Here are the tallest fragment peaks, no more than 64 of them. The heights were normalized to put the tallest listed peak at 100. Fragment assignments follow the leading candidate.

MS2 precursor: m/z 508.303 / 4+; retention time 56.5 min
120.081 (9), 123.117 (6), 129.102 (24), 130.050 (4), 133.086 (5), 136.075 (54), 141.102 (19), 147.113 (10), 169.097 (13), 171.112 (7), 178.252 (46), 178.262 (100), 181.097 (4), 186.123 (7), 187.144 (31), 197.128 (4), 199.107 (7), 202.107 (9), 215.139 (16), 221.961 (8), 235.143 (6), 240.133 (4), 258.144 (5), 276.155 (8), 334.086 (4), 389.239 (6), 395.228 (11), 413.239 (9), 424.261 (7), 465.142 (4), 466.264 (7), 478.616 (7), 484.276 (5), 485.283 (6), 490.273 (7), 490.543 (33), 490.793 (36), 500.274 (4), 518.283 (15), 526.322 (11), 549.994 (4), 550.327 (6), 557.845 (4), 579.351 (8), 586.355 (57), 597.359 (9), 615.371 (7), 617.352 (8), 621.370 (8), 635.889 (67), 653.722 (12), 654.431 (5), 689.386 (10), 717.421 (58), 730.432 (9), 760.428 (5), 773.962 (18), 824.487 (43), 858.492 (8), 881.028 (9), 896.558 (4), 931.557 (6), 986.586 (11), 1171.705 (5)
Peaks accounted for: y1 +K = 147.113, y2 +E = 276.155, y3 +I = 389.239, y4 +E = 518.283, y5 +V = 617.352, y6 +L = 730.432, y7 +Q = 858.492, y8 +K = 986.586, y9++ +K = 557.845, y10 +G = 1171.705, y10++ = 586.355, y11++ +V = 635.889, y11+++ = 424.261, y12++ +Y = 717.421, y12+++ = 478.616, y13++ +L = 773.962, y14++ +T = 824.487, y14+++ = 549.994, y15++ +L = 881.028, y16++ +T = 931.557, y16+++ = 621.370, y17+++ +P = 653.722, y17++++ = 490.543, b2 +AP = 169.097, b5 +TLT = 484.276, b6 +L = 597.359, b7 +Y = 760.428, y1-H2O = 129.102, y2-H2O = 258.144, y4-H2O = 500.274, y8-NH3++ = 485.283, b5-H2O = 466.264, b6-H2O = 579.351, a2 = 141.102, int. PT-CO = 171.112, int. PT-H2O = 181.097, int. GK = 186.123, int. TL-CO = 187.144, int. TL-H2O = 197.128, int. PT = 199.107, int. TL = 215.139, int. PTLT = 413.239, int. PTLTL = 526.322, int. PTLTLY = 689.386, imm Y = 136.075, y17++++ isotope = 490.793, y14+++ isotope = 550.327
Peptide call: APTLTLYVGKKQLVEIEK (confident)
PTMs: none
Molecular formula: C94H160N22O27
Share of listed intensity explained: 75%
Measured neutral mass: 2029.183 Da

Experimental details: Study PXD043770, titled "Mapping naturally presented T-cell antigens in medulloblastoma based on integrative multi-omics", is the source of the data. The sample under study is from Homo sapiens. Recorded for this sample: material: brain tumor tissue; clinical group: medulloblastoma; extract: HLA class II immunoprecipitation (Tü39 and L243). Protease digestion: not performed. These are HCD spectra acquired on Orbitrap Fusion Lumos.